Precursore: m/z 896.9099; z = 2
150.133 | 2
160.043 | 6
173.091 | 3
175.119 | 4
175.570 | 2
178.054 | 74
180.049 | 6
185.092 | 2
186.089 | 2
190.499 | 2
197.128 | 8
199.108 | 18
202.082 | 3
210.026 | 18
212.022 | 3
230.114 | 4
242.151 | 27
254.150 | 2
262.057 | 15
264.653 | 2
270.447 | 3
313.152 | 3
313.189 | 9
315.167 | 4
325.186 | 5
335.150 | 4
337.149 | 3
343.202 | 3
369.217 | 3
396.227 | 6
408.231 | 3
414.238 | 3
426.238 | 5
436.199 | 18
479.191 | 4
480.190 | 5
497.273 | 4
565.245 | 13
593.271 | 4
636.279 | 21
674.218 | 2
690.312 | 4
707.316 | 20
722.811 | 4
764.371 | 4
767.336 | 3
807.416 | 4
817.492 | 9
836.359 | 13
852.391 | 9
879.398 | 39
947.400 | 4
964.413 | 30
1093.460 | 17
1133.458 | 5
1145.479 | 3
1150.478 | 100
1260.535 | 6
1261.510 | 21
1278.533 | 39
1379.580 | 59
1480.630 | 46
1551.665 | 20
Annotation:
175.119	y1 +R
335.150	y2 +C(+57.02)
436.199	y3 +T
565.245	y4 +E
636.279	y5 +A
707.316	y6 +A
836.359	y7 +E
964.413	y8 +Q
1093.460	y9 +E
1150.478	y10 +G
1278.533	y11 +Q
1379.580	y12 +T
1480.630	y13 +T
1551.665	y14 +A
242.151	b3 +AAV
313.189	b4 +A
414.238	b5 +T
947.400	y8-NH3
1133.458	y10-NH3
1260.535	y11-H2O
1261.510	y11-NH3
767.336	y14-H2O^2
852.391	y16-H2O^2
396.227	b5-H2O
497.273	b6-H2O
173.091	int AT
186.089	int QG
230.114	int TQ
Peptide call: AAVATTQGEQEAAETC(+57.02)R
P(correct): 99%
Other contenders: none in contention
Intensity explained: 65%
Backbone bonds with an ion: 14 of 16
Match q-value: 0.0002
Protein's organism: Mus musculus
Stretches of unproven order: A1-V3

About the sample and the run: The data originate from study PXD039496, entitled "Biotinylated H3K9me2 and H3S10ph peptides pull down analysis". The analysed material came from Mus musculus. Experimental condition: strain: EGFP-SSC cell line; material: spermatogonial stem cell lysate; treatment: H3S10ph peptide bait; time: 48 h differentiation co-culture; extract: biotin-streptavidin peptide pull-down, on-bead digest. Protein cleavage by trypsin. The instrument was Orbitrap Fusion Lumos. Processing: isotope clusters collapsed and converted to charge 1; other peaks left as measured.